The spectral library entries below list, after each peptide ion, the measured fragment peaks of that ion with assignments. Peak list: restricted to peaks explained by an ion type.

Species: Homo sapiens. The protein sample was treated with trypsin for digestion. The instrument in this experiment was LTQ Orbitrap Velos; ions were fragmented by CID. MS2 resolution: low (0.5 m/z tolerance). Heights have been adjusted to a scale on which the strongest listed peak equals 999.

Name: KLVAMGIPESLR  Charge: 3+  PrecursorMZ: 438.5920
242.22  39 "b2" / 313.29  28 "a3" / 341.31  39 "b3" / 357.49  128 "b7^2" / 432.80  999 "precursor-H2O^3" /
487.56  642 "y9^2" / 537.02  275 "y10^2" / 583.30  141 "y5-H2O or b6-NH3" / 593.58  31 "y11^2" / 601.37  192 "y5" /
602.37  79 "y5 iso1" / 713.58  57 "b7" / 714.66  31 "b7 iso1"
ID confidence: 90%